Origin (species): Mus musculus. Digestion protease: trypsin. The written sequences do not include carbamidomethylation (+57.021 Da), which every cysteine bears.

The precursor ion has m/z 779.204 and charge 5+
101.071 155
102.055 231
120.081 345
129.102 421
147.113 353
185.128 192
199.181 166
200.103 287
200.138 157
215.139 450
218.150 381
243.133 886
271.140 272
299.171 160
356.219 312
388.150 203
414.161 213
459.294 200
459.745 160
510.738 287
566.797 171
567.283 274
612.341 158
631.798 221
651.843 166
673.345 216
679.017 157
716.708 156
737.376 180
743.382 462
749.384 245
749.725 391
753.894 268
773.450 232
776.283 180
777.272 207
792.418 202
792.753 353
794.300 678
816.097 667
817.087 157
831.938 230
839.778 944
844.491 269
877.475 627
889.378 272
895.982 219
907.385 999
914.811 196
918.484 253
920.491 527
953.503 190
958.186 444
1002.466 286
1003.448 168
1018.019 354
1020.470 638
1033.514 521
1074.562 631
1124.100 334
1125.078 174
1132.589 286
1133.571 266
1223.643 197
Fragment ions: y1 = 147.113, y2 = 218.150, y5 = 459.294, y9 = 918.484, y9(2+) = 459.745, y10 = 1033.514, y11 = 1132.589, y11(2+) = 566.797, y13(2+) = 651.843, y15(2+) = 753.894, y17(2+) = 831.938, y18(2+) = 895.982, y19(2+) = 953.503, y20(2+) = 1018.019, y20(3+) = 679.017, y21(2+) = 1074.562, y21(3+) = 716.708, y22(2+) = 1124.100, y22(3+) = 749.725, y23(3+) = 792.418, y24(2+) = 1223.643, y24(3+) = 816.097, y25(3+) = 839.778, y26(3+) = 877.475, y27(3+) = 920.491, y28(3+) = 958.186, b6 = 794.300, b7 = 907.385, b8 = 1020.470, b9 = 1133.571, y1-18 = 129.102, y2-18 = 200.138, b3-17 = 388.150, b6-18 = 776.283, b6-17 = 777.272, b7-18 = 889.378, b8-18 = 1002.466, b8-17 = 1003.448, a1 = 101.071, LA internal = 185.128, AQ internal = 200.103, EL-28 internal = 215.139, EL internal = 243.133, AAQ internal = 271.140, AQV internal = 299.171, ELI internal = 356.219, E immonium = 102.055, F immonium = 120.081, y23(3+)+i = 792.753
Leading candidate: QFEMEELILELAAQVLEDKGVGFGLVDSEKDAAVAK (secure)
PTMs: none
Formula: C173H279N41O58S
Calculated mass: 3890.9863 Da
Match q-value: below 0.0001
Protein match: Calsequestrin-1 (Casq1, O09165)